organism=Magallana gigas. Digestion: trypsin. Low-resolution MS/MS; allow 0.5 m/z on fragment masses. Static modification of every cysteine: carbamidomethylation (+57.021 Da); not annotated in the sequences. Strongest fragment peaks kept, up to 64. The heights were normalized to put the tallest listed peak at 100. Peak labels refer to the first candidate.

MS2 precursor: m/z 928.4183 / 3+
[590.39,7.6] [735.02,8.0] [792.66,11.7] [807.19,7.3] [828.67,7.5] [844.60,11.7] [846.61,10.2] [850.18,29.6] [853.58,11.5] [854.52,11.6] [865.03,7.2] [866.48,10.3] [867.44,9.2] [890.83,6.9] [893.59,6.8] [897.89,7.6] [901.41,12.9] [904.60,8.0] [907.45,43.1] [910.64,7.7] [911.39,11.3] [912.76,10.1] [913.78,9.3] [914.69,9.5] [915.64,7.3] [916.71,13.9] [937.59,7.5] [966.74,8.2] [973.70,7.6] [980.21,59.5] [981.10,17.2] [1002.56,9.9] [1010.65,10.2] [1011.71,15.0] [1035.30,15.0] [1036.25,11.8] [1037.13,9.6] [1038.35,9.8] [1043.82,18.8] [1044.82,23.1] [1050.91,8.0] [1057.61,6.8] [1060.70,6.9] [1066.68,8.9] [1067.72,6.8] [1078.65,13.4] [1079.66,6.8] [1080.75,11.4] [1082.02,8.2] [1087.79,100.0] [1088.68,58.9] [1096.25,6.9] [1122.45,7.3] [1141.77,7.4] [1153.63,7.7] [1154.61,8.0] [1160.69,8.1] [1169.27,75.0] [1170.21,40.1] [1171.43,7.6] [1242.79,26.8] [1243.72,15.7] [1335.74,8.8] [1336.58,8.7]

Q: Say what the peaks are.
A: 590.39 [y_5], 866.48 [y_7 +FE], 937.59 [y_8 +A], 1066.68 [y_9 +E], 1153.63 [y_10 +S], 735.02 [y_12²⁺ +EW], 792.66 [y_13²⁺ +D], 850.18 [y_14²⁺ +D], 980.21 [y_16²⁺ +LF], 1087.79 [y_18²⁺ +SQ], 1169.27 [y_19²⁺ +Y], 1242.79 [y_20²⁺ +M(ox)], 1335.74 [y_22²⁺ +GE], 890.83 [y_22³⁺], 1067.72 [y_9 isotope]

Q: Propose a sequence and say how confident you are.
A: LGEM(ox)YSQLFDDEWSEAFEAFKPK [firm, 99%]

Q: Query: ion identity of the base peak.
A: m/z 1087.79 is due to y_18²⁺, that is, the last 18 residues (SQLFDDEWSEAFEAFKPK), charge 2+.

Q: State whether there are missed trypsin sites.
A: None were missed.

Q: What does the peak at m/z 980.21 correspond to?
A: At m/z 980.21 the ion is y_16²⁺, which denotes the last 16 residues (LFDDEWSEAFEAFKPK), charge 2+.